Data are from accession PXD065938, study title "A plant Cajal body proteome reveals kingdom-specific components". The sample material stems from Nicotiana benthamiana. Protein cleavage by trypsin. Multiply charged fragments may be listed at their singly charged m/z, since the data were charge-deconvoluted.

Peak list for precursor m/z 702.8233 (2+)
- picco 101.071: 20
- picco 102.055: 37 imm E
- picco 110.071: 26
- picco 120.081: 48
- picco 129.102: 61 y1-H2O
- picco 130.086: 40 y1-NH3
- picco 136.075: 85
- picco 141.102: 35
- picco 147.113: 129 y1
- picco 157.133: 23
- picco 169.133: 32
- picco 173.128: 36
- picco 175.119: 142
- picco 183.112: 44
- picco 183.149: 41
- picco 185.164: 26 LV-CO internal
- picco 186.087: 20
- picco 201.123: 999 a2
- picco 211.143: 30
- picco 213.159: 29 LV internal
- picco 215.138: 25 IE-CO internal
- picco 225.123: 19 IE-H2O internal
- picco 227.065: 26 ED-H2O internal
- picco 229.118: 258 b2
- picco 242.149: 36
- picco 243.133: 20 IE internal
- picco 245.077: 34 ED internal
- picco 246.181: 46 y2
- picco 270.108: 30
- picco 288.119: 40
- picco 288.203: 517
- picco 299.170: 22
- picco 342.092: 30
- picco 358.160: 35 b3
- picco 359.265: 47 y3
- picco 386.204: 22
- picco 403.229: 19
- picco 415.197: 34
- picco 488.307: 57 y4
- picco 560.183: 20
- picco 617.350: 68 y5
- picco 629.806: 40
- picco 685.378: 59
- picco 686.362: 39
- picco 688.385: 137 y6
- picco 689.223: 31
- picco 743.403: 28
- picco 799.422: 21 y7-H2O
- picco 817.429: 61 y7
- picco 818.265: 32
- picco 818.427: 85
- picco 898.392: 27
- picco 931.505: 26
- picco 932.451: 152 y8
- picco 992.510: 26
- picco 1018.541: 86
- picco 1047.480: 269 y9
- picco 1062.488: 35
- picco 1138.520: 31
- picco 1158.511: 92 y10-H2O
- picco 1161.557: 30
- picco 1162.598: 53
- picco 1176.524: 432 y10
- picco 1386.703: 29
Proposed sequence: DIEDDEAEELVK [confident, 99%]
Formula: C58H93N13O27
Monoisotopic mass: 1403.6304 Da
Matched intensity: 61%
Backbone bonds with an ion: 10 of 11
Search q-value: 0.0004
Observed mass: 1403.632 Da